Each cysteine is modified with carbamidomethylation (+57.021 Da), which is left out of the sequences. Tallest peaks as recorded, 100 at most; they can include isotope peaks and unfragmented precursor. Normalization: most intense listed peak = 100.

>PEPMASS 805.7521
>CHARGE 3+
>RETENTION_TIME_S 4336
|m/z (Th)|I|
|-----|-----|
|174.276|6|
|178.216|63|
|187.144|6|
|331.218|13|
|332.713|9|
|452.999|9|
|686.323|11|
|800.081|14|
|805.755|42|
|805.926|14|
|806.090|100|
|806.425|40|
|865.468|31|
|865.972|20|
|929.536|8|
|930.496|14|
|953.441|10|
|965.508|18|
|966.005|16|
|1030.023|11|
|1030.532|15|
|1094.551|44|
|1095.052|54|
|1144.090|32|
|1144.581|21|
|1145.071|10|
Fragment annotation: 331.218 is y(2) +RR | 865.468 is y(13)^2+ | 965.508 is y(15)^2+ +AE | 1030.023 is y(16)^2+ +E | 1094.551 is y(17)^2+ +E | 1144.090 is y(18)^2+ +V | 686.323 is b(6) | 800.081 is prec-NH3^3+ | 805.755 is prec^3+ | 806.090 is prec^3+ isotope | 806.425 is prec^3+ 2nd isotope | 865.972 is y(13)^2+ isotope | 966.005 is y(15)^2+ isotope | 1030.532 is y(16)^2+ isotope | 1095.052 is y(17)^2+ isotope
Call: KVEEAEPEEFVVEK(gg)VLDRR (90%)
Modifications: a diglycine remnant of ubiquitin on K14 | Monoisotopic mass: 2414.2442 Da | Intensity explained: 73% | Bonds covered: 6 of 18 | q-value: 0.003 | Protein match: Chromobox protein homolog 3 (CBX3, Q13185) | Location: 21-39 | Species: Homo sapiens

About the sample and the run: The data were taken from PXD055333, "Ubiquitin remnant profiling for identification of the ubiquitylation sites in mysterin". The sample was prepared from Homo sapiens. Experimental condition: strain: HEK293T; material: cells; genotype: mysterin ATPase mutant (K2426A/K2775A) overexpression; extract: K-ε-GG ubiquitin remnant peptide enrichment. Protease used: trypsin. Instrument: Orbitrap Fusion Lumos, HCD.